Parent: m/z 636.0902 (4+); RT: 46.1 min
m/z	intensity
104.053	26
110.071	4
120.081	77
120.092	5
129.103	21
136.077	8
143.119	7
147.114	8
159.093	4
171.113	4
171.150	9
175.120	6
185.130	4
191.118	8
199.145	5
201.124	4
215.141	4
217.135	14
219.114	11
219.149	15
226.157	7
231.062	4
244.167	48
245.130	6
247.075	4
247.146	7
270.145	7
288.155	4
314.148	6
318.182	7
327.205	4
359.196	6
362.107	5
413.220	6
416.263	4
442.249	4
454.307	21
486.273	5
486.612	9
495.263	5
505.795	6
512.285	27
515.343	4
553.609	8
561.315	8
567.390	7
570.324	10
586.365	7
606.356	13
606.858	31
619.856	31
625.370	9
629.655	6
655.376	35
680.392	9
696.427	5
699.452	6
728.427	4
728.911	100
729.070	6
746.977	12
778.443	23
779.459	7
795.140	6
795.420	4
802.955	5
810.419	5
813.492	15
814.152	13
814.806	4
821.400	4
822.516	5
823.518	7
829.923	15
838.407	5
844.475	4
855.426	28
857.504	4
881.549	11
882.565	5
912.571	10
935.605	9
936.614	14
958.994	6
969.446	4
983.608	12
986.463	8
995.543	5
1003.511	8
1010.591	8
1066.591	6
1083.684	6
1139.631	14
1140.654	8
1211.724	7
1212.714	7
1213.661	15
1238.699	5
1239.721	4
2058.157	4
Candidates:
  VVQNAIDDMVFAVEEGKEIPLPK: 99%
Modified residues: none | Formula: C114H185N27O36S | Calculated monoisotopic mass: 2540.3196 Da | Precursor error: +4.7 ppm | Matched intensity: 62% | Bond coverage: 17 of 22 | Taxon: Methanococcus maripaludis | Measured neutral mass: 2540.332 Da
What each peak is:
ion	m/z
y1	147.114
y2	244.167
y4	454.307
y5	567.390
y6	696.427
y8	881.549
y9	1010.591
y9++	505.795
y10	1139.631
y10++	570.324
y11	1238.699
y11++	619.856
y12++	655.376
y13++	728.911
y13+++	486.273
y14++	778.443
y17++	958.994
b2	199.145
b3	327.205
b5	512.285
b6	625.370
b8	855.426
b9	986.463
y1-H2O	129.103
y2-H2O	226.157
y10-H2O++	561.315
b5-NH3	495.263
b8-NH3	838.407
b9-NH3	969.446
a2	171.150
int(AV-CO)	143.119
int(AV)	171.113
int(AI)	185.130
int(FA-CO)	191.118
int(FA)	219.114
int(VF-CO)	219.149
int(DD)	231.062
int(DM)	247.075
int(VF)	247.146
int(QNA)	314.148
int(VFA)	318.182
immonium M	104.053
immonium F	120.081
y13+++ M+1	486.612

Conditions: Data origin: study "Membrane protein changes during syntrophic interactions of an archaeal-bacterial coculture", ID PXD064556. The study covers Nitratidesulfovibrio vulgaris str. Hildenborough and Methanococcus maripaludis S2. Recorded for this sample: material: whole cells; medium: CCMA medium, anaerobic, 37 °C; time: stationary phase. The digesting enzyme was trypsin. Fragmentation was carried out by HCD, with Orbitrap Exploris 480 as the instrument.